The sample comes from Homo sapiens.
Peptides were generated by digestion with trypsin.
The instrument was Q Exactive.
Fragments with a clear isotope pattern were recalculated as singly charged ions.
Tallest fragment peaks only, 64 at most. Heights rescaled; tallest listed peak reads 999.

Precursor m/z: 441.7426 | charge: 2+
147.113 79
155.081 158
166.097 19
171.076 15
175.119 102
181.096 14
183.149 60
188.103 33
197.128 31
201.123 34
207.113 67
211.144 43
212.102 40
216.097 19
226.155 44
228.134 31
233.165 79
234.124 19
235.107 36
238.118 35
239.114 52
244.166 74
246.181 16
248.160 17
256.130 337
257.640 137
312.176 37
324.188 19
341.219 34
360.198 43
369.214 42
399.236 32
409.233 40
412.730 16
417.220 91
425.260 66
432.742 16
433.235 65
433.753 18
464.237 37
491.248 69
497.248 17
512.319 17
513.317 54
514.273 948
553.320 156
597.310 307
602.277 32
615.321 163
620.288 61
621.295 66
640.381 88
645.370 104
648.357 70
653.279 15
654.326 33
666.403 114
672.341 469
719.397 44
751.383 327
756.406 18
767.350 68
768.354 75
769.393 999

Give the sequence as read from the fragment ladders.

Precursor: m/z 441.7426; charge: 2+; neutral mass: 881.471 Da.

Reading from the C-terminal end, the y series starts at water plus a proton (19.018):
y1 175.119: +156.101 = R
y ion 360.198: +185.079 = a gap that may be A + N, or G + Q (this step gives no order)
y ion 417.220: +57.022 = G
y ion 514.273: +97.053 = P
y ion 615.321: +101.048 = T
y ion 672.341: +57.020 = G
y ion 769.393: +97.052 = P
From the last y ion to the intact peptide (MH+): 113.08 = L/I

The b ions, taken from the N-terminus, build up from a proton (1.007):
b2 211.144: +210.137 = a gap that may be L/I + P (this step gives no order)
b4 369.214: +158.070 = a gap that may be A + S, or G + T (this step gives no order)

That gives LPGTPG<185.079>R; these steps do not settle the rest. L = Leu or Ile.

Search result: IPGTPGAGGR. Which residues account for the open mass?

185.079: AGG, 185.080 by calculation
Peptide mass: 881.472 Da (calculated).

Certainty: near certain
Assignments: internal-PG 155.081 | y1 175.119 | a2 183.149 | b2 211.144 | internal-PGT-H2O 238.118 | internal-PGT 256.130 | y6++ 257.640 | a4 341.219 | y4 360.198 | b4 369.214 | y5 417.220 | precursor-H2O++ 432.742 | y6-NH3 497.248 | y6 514.273 | y7-H2O 597.310 | y7 615.321 | y8-H2O 654.326 | y8 672.341 | y9-H2O 751.383 | y9 769.393